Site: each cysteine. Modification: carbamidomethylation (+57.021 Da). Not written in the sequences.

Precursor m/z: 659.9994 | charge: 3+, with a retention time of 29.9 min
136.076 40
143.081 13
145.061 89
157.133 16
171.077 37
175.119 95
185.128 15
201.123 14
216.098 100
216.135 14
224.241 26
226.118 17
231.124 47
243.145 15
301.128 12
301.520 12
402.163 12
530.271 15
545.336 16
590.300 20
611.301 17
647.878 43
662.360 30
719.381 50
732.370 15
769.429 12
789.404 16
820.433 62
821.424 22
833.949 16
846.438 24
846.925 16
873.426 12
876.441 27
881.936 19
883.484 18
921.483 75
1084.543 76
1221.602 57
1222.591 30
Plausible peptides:
1) SGAADINKHYTTGPNYLR | confident, 99%
Modifications: none | Error: +3.0 ppm | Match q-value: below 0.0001
Peak labels: 216.098 b3 | 175.119 y1 | 145.061 b2 | 1084.543 y9 | 921.483 y8 | 820.433 y7 | 1221.602 y10 | 719.381 y6 | 136.076 imm(Y) | 662.360 y5 | 876.441 b9-H2O | 846.438 y14(2+) | 881.936 y15(2+) | 611.301 y10(2+) | 732.370 y12(2+) | 243.145 int NK | 530.271 int KHYT | 143.081 int AA | 402.163 b5 | 301.128 int HY | 873.426 y15-NH3(2+)

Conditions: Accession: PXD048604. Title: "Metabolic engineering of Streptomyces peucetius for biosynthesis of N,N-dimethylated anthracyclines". Sampled organism(s): Streptomyces peucetius subsp. caesius. The enzyme used for digestion was trypsin. Instrument used: Q Exactive HF. Fragmentation used: HCD.